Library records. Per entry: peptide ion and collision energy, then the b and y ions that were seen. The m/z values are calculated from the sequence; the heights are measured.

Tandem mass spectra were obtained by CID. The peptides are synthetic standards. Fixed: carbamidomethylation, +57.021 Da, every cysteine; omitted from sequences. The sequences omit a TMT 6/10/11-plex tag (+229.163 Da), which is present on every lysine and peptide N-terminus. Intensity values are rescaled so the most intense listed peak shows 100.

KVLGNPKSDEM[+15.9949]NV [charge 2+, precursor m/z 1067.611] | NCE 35
587.428   11 [b1]
686.497   6 [b2]
712.981   11 [b7 2+]
756.497   3 [b8 2+]
799.581   8 [b3]
814.011   100 [b9 2+]
856.602   3 [b4]
878.532   25 [b10 2+]
952.050   3 [b11 2+]
970.645   19 [b5]
1009.071   14 [b12 2+]
1164.577   6 [y8]
1335.641   3 [y10]
1448.725   3 [y11]
1547.794   3 [y12]

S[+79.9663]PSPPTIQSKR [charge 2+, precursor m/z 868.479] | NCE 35
397.169   27 [b1]
532.377   3 [y2]
578.356   9 [y8 2+]
581.253   7 [b3]
619.409   4 [y3]
621.872   1 [y9 2+]
670.398   51 [y10 2+]
747.467   6 [y4]
775.359   2 [b5]
781.423   4 [b10 2+]
860.552   4 [y5]
989.491   1 [b7]
1058.652   2 [y7]
1117.549   2 [b8]
1155.705   100 [y8]
1242.737   2 [y9]
1339.790   67 [y10]
1561.839   2 [b10]

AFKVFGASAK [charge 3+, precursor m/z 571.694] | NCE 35
188.642   6 [y1 2+]
301.207   18 [b1]
303.195   2 [y4 2+]
376.276   45 [y1]
403.270   57 [b3 2+]
405.240   2 [y6 2+]
447.313   32 [y2]
448.276   18 [b2]
452.805   71 [b4 2+]
454.774   1 [y7 2+]
526.339   98 [b5 2+]
534.345   66 [y3]
554.850   74 [b6 2+]
590.368   68 [b7 2+]
605.382   28 [y4]
633.884   49 [b8 2+]
662.403   100 [y5]
669.403   37 [b9 2+]
706.937   52 [y9 2+]
805.534   4 [b3]
809.472   65 [y6]
904.602   6 [b4]
908.540   22 [y7]
1051.670   2 [b5]
1108.692   4 [b6]
1179.729   3 [b7]
1266.761   2 [b8]
1337.798   2 [b9]

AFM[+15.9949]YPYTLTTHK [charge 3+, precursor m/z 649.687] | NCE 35
257.171   22 [y2 2+]
301.207   2 [b1]
307.695   16 [y3 2+]
358.219   15 [y4 2+]
376.276   63 [y1]
414.761   9 [y5 2+]
448.276   4 [b2]
465.285   14 [y6 2+]
513.335   100 [y2]
546.816   4 [y7 2+]
595.311   29 [b3]
614.382   66 [y3]
676.874   14 [y9 2+]
715.430   52 [y4]
750.392   2 [y10 2+]
758.374   59 [b4]
786.392   11 [b11 2+]
823.926   2 [y11 2+]
828.514   20 [y5]
855.427   2 [b5]
929.562   10 [y6]
1018.491   13 [b6]
1092.625   2 [y7]
1119.538   12 [b7]
1189.678   3 [y8]
1232.622   7 [b8]
1333.670   4 [b9]
1352.741   1 [y9]
1434.718   3 [b10]

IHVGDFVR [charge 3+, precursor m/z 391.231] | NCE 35
175.119   3 [y1]
240.660   32 [b2 2+]
274.187   3 [y2]
290.194   16 [b3 2+]
318.705   14 [b4 2+]
343.254   16 [b1]
346.690   21 [y6 2+]
376.219   23 [b5 2+]
415.219   2 [y7 2+]
421.256   18 [y3]
449.753   7 [b6 2+]
480.313   100 [b2]
499.287   2 [b7 2+]
536.283   21 [y4]
593.304   91 [y5]
692.373   12 [y6]

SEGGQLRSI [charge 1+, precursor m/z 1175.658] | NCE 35
375.235   2 [y3]
446.245   4 [b2]
488.319   2 [y4]
503.266   1 [b3]
560.288   4 [b4]
616.378   1 [y5]
673.399   3 [y6]
688.346   20 [b5]
730.421   100 [y7]
801.430   18 [b6]
859.463   5 [y8]
957.531   35 [b7]
1044.564   16 [b8]

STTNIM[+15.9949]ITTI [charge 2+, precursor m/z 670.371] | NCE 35
233.150   18 [y2]
334.197   27 [y3]
447.281   27 [y4]
594.317   36 [y5]
746.425   36 [b5]
893.460   36 [b6]
1006.544   100 [b7]
1107.592   55 [b8]

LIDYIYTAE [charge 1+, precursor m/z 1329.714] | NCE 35
456.338   9 [b2]
571.365   86 [b3]
734.429   68 [b4]
847.513   100 [b5]
1010.576   88 [b6]
1111.624   62 [b7]
1182.661   41 [b8]

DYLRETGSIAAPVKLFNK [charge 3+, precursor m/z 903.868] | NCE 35
345.197   18 [b1]
376.276   36 [y1]
490.319   27 [y2]
508.260   9 [b2]
554.368   32 [y5 2+]
576.298   14 [b8 2+]
603.902   5 [y6 2+]
621.345   9 [b3]
632.840   23 [b9 2+]
637.387   50 [y3]
652.429   95 [y7 2+]
668.359   41 [b10 2+]
687.947   36 [y8 2+]
703.878   36 [b11 2+]
723.466   14 [y9 2+]
750.471   55 [y4]
752.404   14 [b12 2+]
777.446   18 [b4]
780.008   14 [y10 2+]
801.938   18 [b13 2+]
823.524   9 [y11 2+]
852.035   64 [y12 2+]
906.488   9 [b5]
967.080   23 [y14 2+]
980.567   100 [b14 2+]
1007.536   9 [b6]
1037.109   41 [b15 2+]
1045.130   5 [y15 2+]
1064.557   5 [b7]
1101.672   14 [y16 2+]
1107.729   27 [y5]
1110.643   18 [b16 2+]
1151.589   14 [b8]
1167.665   59 [b17 2+]
1183.204   18 [y17 2+]
1206.797   9 [y6]
1264.673   14 [b9]
1303.850   59 [y7]
1335.711   23 [b10]
1374.887   9 [y8]
1406.748   55 [b11]
1445.924   9 [y9]
1602.869   9 [b13]

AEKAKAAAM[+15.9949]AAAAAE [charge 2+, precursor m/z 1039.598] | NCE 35
430.250   2 [b2]
679.442   17 [b7 2+]
714.961   23 [b8 2+]
787.508   7 [b3]
788.478   16 [b9 2+]
792.356   24 [y9]
823.997   17 [b10 2+]
824.976   12 [y13 2+]
858.545   8 [b4]
859.516   57 [b11 2+]
863.393   70 [y10]
889.498   3 [y14 2+]
895.034   82 [b12 2+]
930.553   100 [b13 2+]
966.071   70 [b14 2+]
1215.803   8 [b5]
1220.651   2 [y11]
1286.840   6 [b6]
1291.688   2 [y12]
1357.877   8 [b7]
1428.914   6 [b8]
1860.098   3 [b13]